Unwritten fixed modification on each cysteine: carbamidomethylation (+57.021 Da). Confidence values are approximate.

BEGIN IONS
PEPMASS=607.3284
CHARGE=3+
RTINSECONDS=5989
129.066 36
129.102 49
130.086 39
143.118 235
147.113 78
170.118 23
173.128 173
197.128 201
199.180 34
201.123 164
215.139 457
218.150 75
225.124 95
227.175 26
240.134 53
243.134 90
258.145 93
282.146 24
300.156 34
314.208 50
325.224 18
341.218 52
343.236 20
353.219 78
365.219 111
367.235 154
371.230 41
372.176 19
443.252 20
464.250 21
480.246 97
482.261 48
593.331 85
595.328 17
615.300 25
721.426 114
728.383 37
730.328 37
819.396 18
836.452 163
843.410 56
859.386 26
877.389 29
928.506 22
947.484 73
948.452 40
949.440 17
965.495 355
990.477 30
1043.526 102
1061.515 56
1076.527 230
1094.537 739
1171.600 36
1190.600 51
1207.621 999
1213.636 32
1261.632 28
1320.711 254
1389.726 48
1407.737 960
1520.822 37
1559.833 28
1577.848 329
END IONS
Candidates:
  EIGISLLEEDKIDFAK: confident
Precursor mass error: +1.0 ppm; Matched intensity: 80%; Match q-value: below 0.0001; Residues the ladder does not order: E1-I2
Fragment annotation: y10+ (1207.621), y12+ (1407.737), y9+ (1094.537), a2+ (215.139), y8+ (965.495), y14+ (1577.848), y11+ (1320.711), y9-H2O+ (1076.527), y2-NH3+ (201.123), y7+ (836.452), y6+ (721.426), y3+ (365.219), y4+ (480.246), b2-H2O+ (225.124), int(GIS) (258.145), b2+ (243.134), y5+ (593.331), y1+ (147.113), y2+ (218.150), y8-H2O+ (947.484), int(GIS-H2O) (240.134), y10-NH3+ (1190.600), int(ISL) (314.208), y1-H2O+ (129.102), b5-H2O+ (482.261), y12-H2O+ (1389.726), int(IGIS) (371.230), y1-NH3+ (130.086), y13+ (1520.822), b13++ (728.383), b3+ (300.156), int(LL-CO) (199.180), y14-H2O+ (1559.833), int(LL) (227.175), b3-H2O+ (282.146), int(SLLE) (443.252), int(LEE) (372.176)

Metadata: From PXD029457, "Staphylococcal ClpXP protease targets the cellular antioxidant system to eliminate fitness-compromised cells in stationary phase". In terms of species, the sample is from Staphylococcus aureus. The study asks how Staphylococcus aureus maintains population fitness in stationary phase after growth with excess glucose, proposing that acetate-induced protein damage triggers ClpXP-dependent cell death by degrading antioxidant capacity. Proteomes of a clpP mutant and wild type were compared in stationary phase, with three biological replicates per group. The enzyme used for digestion was trypsin. Note that the instrument was Orbitrap Fusion Lumos.